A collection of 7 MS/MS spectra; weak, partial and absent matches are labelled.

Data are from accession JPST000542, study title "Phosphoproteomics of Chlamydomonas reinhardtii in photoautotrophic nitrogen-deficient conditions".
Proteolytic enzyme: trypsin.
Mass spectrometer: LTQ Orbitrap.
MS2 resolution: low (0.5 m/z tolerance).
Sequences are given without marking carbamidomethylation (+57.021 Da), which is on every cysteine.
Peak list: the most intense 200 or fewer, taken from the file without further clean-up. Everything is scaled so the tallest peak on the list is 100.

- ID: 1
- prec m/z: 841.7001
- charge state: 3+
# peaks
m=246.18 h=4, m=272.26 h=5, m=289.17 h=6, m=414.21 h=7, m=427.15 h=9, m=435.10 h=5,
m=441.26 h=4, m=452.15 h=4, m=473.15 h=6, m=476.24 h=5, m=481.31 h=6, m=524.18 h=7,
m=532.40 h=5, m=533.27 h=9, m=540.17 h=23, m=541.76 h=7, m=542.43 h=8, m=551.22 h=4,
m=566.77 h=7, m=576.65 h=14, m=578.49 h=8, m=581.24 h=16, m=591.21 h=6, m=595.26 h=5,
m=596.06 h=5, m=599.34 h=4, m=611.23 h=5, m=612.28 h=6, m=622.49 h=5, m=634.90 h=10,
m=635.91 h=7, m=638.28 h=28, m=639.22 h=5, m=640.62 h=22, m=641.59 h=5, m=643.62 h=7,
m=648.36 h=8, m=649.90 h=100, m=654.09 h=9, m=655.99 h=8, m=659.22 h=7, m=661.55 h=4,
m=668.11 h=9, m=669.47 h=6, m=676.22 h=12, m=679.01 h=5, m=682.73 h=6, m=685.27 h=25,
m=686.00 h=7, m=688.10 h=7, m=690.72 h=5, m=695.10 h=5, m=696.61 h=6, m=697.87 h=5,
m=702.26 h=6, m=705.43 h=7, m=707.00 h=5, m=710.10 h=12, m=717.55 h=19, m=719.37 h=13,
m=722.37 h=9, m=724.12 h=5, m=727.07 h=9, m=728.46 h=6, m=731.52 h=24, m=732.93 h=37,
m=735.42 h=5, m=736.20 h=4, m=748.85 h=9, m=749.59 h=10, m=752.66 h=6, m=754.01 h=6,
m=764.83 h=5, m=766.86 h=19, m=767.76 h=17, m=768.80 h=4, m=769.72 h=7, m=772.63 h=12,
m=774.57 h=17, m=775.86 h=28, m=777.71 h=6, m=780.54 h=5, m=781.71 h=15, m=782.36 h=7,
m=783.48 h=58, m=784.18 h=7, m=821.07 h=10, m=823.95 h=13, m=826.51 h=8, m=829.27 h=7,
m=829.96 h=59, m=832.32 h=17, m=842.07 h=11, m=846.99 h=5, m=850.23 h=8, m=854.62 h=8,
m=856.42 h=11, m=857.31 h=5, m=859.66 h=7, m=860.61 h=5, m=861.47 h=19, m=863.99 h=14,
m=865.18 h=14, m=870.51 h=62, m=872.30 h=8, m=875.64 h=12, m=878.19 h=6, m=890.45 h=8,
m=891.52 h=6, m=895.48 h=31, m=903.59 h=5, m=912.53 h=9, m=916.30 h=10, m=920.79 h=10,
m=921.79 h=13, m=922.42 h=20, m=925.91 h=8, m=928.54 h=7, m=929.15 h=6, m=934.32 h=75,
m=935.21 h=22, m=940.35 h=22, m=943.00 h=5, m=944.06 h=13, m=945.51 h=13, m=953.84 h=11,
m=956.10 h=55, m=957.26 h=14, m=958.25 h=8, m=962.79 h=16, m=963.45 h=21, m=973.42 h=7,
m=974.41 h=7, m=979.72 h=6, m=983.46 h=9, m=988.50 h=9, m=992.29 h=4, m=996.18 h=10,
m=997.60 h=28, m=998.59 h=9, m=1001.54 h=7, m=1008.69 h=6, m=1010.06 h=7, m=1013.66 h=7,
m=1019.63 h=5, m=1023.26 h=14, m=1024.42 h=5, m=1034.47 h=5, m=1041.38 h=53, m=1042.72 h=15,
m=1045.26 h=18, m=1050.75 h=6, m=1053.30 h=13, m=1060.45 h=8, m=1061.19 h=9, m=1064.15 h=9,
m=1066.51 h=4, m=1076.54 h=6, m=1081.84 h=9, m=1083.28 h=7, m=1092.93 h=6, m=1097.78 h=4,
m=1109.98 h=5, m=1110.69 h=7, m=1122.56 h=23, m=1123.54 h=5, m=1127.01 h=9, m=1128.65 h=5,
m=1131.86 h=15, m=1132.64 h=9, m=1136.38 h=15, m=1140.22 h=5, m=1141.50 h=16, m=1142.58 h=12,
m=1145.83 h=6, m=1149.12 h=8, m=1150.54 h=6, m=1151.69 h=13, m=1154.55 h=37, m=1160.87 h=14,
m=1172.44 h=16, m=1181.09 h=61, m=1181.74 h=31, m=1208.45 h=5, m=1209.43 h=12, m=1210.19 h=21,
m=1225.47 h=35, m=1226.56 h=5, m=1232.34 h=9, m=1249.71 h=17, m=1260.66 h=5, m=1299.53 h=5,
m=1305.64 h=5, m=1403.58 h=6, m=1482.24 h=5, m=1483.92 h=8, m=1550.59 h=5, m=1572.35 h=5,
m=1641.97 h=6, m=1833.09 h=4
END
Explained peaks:
414.21: y_5-18
435.10: b_4
581.24: y_6-18
638.28: y_7-18
639.22: y_7-18 isotope
649.90: b_12^2+
676.22: b_13-18^2+
685.27: b_13^2+
732.93: b_14-18^2+
783.48: b_15-18^2+
784.18: y_8
821.07: b_16^2+
861.47: b_17-18^2+
870.51: b_17^2+
890.45: b_8
891.52: b_8 isotope
895.48: y_19^2+
922.42: y_10-18
934.32: b_18^2+
940.35: y_10
962.79: b_19^2+
996.18: y_21-98^2+
997.60: b_20-98^2+
1041.38: y_11
1045.26: y_21^2+
1154.55: y_12
1181.09: b_23^2+
1209.43: b_24^2+
1225.47: y_13
Assignment: DM[Oxidation]GDWLGVDHGVALTGVQGS[Phospho]PTAGS
ID confidence: 0.90
Also possible: DM[Oxidation]GDWLGVDHGVALTGVQGSPT[Phospho]AGS (confidence 0.05)

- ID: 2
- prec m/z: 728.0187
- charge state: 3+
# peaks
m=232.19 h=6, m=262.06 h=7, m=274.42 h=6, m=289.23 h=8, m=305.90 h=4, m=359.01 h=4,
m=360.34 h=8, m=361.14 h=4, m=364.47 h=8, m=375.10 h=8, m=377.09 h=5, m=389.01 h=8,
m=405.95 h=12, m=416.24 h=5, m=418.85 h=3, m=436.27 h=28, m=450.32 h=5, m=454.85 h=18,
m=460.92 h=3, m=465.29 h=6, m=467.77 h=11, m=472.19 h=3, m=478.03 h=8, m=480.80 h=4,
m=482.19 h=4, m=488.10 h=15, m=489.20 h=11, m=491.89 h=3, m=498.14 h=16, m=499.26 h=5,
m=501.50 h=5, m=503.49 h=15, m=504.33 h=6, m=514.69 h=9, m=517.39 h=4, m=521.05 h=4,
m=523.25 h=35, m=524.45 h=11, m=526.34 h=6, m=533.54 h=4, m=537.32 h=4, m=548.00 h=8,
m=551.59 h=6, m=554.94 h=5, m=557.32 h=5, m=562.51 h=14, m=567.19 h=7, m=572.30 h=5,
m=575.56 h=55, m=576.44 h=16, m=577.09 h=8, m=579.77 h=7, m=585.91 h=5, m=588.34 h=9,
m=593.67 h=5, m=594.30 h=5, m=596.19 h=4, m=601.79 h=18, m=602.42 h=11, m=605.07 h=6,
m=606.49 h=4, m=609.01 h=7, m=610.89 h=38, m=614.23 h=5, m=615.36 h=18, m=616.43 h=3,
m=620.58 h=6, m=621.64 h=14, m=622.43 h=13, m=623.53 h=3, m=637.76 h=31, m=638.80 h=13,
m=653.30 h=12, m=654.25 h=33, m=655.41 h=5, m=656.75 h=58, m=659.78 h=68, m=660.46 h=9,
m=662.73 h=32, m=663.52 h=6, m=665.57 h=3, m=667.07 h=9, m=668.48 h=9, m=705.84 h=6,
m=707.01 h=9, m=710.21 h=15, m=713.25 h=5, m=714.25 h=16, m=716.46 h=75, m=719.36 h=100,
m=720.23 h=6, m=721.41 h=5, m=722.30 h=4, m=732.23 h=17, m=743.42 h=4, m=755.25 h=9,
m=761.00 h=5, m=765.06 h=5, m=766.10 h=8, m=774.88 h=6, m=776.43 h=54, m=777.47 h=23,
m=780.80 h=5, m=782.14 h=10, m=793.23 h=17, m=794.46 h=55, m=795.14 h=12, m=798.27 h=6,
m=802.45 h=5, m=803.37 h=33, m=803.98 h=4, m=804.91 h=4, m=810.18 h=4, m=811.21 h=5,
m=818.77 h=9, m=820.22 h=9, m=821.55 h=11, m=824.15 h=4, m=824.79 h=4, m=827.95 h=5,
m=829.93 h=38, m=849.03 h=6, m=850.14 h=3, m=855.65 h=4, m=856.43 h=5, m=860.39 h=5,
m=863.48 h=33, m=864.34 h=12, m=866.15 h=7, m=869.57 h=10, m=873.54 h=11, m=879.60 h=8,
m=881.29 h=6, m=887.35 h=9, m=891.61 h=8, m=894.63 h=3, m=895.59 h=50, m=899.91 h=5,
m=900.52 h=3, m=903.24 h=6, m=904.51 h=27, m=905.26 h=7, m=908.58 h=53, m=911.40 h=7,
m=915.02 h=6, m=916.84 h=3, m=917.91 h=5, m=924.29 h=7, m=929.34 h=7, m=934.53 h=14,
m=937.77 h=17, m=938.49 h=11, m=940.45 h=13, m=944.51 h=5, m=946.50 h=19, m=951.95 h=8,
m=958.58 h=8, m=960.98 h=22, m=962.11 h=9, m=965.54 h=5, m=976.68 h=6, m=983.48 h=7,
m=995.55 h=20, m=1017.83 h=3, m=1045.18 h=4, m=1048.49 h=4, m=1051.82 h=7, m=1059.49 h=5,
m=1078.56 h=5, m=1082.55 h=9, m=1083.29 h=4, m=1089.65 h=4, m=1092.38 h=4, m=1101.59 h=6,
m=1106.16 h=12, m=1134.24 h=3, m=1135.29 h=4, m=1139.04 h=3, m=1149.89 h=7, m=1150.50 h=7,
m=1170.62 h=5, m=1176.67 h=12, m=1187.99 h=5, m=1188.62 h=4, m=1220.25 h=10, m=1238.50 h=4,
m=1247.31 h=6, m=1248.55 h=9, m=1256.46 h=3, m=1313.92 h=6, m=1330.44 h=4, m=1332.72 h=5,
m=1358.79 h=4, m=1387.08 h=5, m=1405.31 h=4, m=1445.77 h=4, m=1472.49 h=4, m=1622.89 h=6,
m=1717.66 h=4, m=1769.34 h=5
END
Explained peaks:
262.06: b_2
405.95: y_8-98^2+
454.85: y_8^2+
472.19: b_4
562.51: y_10^2+
637.76: b_13^2+
654.25: y_12^2+
662.73: y_14-98^2+
710.21: y_6
755.25: y_15^2+
794.46: y_7-17
895.59: y_18-18^2+
904.51: y_18^2+
908.58: y_8
946.50: b_10
960.98: y_19^2+ or b_19-18^2+
995.55: y_9
1059.49: b_11
Assignment: FNLPDSSGGALQSPTLSVS[Phospho]PK
ID confidence: 0.80
Also possible: FNLPDSSGGALQSPTLS[Phospho]VSPK (confidence 0.15)

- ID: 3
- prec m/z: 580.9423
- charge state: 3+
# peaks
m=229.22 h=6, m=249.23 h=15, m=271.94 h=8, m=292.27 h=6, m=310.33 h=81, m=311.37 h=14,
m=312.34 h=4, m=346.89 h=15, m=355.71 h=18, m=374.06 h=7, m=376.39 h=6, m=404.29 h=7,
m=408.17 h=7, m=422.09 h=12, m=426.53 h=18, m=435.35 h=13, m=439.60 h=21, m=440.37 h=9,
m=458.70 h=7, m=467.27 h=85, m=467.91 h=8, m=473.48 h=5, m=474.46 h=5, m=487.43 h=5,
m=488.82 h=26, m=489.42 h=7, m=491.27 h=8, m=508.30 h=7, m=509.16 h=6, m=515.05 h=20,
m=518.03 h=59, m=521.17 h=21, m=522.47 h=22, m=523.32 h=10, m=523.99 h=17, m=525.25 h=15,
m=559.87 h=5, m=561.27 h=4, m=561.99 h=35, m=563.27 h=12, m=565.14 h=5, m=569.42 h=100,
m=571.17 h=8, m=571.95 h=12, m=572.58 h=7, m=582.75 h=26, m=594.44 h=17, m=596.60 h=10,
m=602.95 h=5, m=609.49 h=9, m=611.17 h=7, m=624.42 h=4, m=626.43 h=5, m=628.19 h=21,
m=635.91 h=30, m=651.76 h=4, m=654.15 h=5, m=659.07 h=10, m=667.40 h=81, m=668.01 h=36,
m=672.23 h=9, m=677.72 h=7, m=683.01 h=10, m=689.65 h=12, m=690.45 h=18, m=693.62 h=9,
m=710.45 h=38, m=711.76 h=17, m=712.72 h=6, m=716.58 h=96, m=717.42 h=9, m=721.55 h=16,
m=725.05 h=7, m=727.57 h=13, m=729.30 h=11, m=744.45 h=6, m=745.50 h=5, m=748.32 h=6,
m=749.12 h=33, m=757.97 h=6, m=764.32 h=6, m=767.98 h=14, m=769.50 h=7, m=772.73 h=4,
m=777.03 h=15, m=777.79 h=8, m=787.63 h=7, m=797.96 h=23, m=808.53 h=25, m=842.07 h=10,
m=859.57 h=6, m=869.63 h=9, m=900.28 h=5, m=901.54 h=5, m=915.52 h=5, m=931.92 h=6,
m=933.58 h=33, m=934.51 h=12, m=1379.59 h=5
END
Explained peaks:
310.33: y_2
404.29: b_8-98^2+
467.27: y_7^2+
518.03: b_9-18^2+
522.47: y_8-18^2+
559.87: y_9^2+
602.95: b_11-98^2+
609.49: y_10^2+
667.40: b_12-98^2+
710.45: b_7-98
716.58: b_12^2+
749.12: b_13-98^2+
797.96: b_13^2+
808.53: b_7
933.58: y_7
934.51: y_7 isotope
Assignment: RS[Phospho]LSVGQPM[Oxidation]HIEYK
ID confidence: 0.75
Also possible: RSLS[Phospho]VGQPM[Oxidation]HIEYK (confidence 0.25)

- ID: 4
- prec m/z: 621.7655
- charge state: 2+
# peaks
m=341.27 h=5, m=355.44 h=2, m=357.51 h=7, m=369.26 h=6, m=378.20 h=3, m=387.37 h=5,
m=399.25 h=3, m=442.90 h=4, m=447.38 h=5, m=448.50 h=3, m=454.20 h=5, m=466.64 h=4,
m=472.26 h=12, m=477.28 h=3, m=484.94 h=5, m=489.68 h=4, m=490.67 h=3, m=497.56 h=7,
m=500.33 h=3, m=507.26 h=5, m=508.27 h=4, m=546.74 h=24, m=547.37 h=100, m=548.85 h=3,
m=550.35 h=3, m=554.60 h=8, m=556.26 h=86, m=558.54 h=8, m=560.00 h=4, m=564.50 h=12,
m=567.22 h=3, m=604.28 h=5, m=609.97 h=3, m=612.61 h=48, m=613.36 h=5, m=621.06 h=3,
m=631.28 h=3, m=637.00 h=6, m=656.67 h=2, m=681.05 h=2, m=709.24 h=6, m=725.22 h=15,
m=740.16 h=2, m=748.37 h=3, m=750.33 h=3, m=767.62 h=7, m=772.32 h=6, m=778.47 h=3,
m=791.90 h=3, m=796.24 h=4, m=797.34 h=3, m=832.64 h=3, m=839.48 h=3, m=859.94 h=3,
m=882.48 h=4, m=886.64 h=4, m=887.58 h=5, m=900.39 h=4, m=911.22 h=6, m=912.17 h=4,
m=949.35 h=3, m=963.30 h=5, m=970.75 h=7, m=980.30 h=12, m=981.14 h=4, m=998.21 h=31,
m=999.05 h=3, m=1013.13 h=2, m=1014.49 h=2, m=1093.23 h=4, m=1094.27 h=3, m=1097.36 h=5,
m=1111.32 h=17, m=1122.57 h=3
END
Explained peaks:
399.25: b_5-98
612.61: prec-18^2+
631.28: y_6
725.22: b_7
796.24: b_8
900.39: b_10-98
911.22: b_9
912.17: b_9 isotope
980.30: b_10-18
981.14: b_10-18 isotope
998.21: b_10
999.05: b_10 isotope
1111.32: b_11
Assignment: QSGS[Phospho]GDIADSLL
ID confidence: 0.55
Also possible: QS[Phospho]GSGDIADSLL (confidence 0.40)

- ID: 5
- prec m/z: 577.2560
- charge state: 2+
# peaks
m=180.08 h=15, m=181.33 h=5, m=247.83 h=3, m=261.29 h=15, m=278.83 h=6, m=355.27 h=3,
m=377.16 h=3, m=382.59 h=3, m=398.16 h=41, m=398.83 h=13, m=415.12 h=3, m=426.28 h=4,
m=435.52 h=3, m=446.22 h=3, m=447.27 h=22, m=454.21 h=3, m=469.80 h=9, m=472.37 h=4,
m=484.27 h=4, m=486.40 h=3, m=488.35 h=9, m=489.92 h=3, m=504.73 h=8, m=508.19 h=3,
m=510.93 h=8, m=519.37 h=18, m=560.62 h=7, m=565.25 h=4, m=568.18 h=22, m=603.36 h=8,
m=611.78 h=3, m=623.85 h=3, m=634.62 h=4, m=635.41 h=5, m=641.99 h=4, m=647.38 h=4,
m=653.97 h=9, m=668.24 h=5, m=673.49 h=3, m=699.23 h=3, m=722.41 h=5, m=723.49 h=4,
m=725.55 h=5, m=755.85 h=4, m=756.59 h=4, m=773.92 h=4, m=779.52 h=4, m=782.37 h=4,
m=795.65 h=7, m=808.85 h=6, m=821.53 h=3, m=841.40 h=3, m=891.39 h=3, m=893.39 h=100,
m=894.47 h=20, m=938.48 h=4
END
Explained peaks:
261.29: b_2
398.16: y_9-98^2+
398.83: y_8^2+
447.27: y_9^2+
486.40: y_4
568.18: prec-18^2+
699.23: y_7
725.55: b_8
893.39: y_9
894.47: y_9 isotope
Assignment: LM[Oxidation]PPGVGGSS[Phospho]R
ID confidence: 0.50
Also possible: LM[Oxidation]PPGVGGS[Phospho]SR (confidence 0.50)

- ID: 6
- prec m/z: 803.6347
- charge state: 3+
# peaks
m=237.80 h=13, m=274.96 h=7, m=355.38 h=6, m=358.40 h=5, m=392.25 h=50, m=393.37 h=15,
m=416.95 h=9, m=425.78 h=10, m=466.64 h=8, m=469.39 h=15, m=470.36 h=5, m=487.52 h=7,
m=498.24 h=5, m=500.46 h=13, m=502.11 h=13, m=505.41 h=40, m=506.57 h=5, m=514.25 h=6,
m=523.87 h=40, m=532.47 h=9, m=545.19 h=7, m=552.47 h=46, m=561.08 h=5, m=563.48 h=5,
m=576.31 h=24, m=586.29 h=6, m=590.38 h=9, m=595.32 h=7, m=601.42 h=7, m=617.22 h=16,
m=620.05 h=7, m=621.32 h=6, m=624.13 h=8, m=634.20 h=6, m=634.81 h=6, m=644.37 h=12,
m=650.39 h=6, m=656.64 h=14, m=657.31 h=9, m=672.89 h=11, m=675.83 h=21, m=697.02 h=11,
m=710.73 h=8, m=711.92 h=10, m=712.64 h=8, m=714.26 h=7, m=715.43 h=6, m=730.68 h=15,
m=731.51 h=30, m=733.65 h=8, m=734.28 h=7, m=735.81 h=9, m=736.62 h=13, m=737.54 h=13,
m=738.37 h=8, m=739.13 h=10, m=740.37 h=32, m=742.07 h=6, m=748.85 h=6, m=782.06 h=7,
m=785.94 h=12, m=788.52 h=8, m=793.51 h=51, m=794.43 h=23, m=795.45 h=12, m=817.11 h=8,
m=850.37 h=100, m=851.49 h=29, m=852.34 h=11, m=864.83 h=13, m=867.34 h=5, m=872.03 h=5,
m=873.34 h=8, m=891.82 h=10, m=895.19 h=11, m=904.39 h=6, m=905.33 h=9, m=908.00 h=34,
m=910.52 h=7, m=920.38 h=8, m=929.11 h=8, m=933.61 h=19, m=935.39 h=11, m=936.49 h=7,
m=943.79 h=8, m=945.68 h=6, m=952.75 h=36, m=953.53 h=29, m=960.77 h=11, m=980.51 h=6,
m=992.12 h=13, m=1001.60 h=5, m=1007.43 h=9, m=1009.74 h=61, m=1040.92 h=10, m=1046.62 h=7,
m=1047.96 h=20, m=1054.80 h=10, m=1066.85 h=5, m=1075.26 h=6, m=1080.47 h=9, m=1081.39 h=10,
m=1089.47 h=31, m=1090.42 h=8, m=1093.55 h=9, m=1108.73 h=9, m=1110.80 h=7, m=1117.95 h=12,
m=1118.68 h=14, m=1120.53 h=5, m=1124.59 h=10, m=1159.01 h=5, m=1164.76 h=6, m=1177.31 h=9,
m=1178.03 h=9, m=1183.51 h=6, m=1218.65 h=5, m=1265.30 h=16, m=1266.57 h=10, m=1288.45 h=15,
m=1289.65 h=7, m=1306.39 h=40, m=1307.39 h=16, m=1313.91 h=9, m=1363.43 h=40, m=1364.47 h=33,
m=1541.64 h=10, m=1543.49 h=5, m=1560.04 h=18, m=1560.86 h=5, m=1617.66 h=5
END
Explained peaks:
392.25: y_3
393.37: y_3 isotope
425.78: y_8^2+
505.41: y_4
506.57: y_4 isotope
523.87: y_10^2+
552.47: y_11^2+
576.31: y_5
617.22: y_12^2+
739.13: y_14^2+
788.52: b_18-98^2+
793.51: y_7
794.43: y_7 isotope
850.37: y_8
851.49: y_8 isotope
905.33: a_10
943.79: b_20-18^2+
952.75: b_20^2+
1009.74: b_21^2+
1046.62: y_10
1080.47: b_22-18^2+
1089.47: b_22^2+
1117.95: b_23^2+
1177.31: b_12
1288.45: b_13-18
1306.39: b_13
1307.39: b_13 isotope
1363.43: b_14
1364.47: b_14 isotope
Assignment: LAGGGGGS[Phospho]S[Phospho]EDEEGPVGGCALCGR
ID confidence: 0.90

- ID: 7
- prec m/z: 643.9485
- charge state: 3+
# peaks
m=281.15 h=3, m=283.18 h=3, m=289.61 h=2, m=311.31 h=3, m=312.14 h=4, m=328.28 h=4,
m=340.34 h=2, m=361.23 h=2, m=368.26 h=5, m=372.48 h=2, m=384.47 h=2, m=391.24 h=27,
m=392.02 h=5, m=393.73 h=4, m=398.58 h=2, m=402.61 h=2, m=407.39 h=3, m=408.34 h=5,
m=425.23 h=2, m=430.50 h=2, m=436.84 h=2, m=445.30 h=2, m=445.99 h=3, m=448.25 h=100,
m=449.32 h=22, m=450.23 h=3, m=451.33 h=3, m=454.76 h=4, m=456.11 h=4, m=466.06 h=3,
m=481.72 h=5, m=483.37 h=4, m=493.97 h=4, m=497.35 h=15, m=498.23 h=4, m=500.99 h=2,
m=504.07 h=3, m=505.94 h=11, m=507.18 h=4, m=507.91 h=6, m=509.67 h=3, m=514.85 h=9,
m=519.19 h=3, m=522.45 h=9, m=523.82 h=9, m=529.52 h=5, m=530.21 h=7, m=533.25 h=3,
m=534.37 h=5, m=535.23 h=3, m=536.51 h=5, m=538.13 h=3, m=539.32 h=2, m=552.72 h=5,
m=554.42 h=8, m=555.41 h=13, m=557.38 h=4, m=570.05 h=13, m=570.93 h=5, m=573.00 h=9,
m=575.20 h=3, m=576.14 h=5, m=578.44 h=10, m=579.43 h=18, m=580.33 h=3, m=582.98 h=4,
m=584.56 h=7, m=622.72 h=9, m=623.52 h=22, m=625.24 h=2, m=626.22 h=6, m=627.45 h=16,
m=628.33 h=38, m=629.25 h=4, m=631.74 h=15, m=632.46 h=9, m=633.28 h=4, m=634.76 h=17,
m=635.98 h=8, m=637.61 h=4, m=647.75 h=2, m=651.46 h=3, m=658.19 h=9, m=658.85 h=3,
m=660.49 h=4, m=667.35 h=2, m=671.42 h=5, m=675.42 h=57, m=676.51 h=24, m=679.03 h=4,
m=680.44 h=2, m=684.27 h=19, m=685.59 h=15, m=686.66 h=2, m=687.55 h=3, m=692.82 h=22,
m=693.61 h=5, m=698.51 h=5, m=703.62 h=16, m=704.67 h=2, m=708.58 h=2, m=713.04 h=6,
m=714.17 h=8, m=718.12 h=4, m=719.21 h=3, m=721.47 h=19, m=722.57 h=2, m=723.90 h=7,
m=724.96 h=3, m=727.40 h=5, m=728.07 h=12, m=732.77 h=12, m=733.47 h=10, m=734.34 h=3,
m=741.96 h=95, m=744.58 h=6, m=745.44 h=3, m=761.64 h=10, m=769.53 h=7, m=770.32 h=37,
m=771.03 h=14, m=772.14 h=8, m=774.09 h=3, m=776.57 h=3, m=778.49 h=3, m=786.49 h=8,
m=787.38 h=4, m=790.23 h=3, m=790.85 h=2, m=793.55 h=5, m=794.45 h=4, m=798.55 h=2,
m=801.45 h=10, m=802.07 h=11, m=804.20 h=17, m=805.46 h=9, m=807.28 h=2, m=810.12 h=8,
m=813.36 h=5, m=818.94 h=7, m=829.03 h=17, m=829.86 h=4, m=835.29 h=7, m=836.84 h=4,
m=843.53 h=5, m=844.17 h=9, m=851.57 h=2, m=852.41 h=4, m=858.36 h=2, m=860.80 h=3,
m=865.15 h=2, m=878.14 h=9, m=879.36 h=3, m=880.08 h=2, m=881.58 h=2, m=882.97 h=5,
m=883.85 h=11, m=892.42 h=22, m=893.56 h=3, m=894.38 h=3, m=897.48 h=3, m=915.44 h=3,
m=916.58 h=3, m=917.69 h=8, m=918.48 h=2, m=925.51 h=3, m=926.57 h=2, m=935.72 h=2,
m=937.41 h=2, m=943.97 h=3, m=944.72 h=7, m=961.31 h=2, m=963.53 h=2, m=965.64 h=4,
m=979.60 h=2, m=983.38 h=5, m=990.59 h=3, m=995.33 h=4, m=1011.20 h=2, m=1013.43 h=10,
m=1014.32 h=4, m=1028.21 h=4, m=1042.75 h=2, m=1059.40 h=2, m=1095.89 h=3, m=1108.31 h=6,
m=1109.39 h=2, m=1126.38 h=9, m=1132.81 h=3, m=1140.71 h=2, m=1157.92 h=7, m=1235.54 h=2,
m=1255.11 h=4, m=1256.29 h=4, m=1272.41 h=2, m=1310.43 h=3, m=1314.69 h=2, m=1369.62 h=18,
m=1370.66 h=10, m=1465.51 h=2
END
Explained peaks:
312.14: b_3
391.24: y_3
448.25: y_4
449.32: y_4 isotope
514.85: b_11-98^2+ or y_10-18^2+
523.82: y_10^2+
579.43: b_12-98^2+
628.33: b_12^2+
675.42: y_7
676.51: y_7 isotope
684.27: y_13^2+
685.59: b_14^2+
692.82: b_15-98^2+
721.47: b_16-98^2+
732.77: y_14^2+ or b_15-18^2+
741.96: b_15^2+
761.64: y_15^2+ or b_16-18^2+
770.32: b_16^2+
810.12: y_16^2+ or b_17-18^2+
892.42: b_18^2+
915.44: b_10-98
1013.43: b_10
1014.32: b_10 isotope
1126.38: b_11
1369.62: b_14
1370.66: b_14 isotope
Assignment: SGS[Phospho]PGPGTYELEGGLGPM[Oxidation]K
ID confidence: 0.85
Also possible: S[Phospho]GSPGPGTYELEGGLGPM[Oxidation]K (confidence 0.15)